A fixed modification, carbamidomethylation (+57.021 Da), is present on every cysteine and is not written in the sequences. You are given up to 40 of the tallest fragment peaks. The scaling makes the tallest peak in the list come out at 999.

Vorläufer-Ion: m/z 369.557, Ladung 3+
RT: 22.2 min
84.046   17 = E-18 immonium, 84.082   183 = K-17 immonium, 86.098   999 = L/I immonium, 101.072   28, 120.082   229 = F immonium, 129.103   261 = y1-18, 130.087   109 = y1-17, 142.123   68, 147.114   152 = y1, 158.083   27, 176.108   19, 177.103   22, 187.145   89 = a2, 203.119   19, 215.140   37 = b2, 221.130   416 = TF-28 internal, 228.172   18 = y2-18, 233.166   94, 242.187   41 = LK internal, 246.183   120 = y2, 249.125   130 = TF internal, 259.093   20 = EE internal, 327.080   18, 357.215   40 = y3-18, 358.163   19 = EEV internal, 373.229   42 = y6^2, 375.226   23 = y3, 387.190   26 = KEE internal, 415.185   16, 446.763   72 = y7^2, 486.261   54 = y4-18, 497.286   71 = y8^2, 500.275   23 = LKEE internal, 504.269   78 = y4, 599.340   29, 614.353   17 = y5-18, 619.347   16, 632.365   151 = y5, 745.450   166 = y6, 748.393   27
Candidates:
1. ITFLKEEVK [high]
Elemental formula: C52H87N11O15; Share of listed intensity explained: 90%; Bond coverage: 8 of 8; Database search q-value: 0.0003; Taxon: Influenza B; Order taken from the database: none

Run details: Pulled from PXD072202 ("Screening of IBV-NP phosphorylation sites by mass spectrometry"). Species in the dataset: Influenza B virus and Influenza B virus (B/Yamanashi/61/2008). Gel band excised, destained, reduced with DTT, alkylated with iodoacetamide, digested overnight with trypsin; peptides extracted with 50% acetonitrile/0.5% formic acid, dried, redissolved in 0.1% formic acid; analysed on a Q Exactive. Conditions of this sample: strain: B/Yamanashi/61/2008; extract: in-gel tryptic digest. Protease for the digest: trypsin. MS/MS acquired on Q Exactive.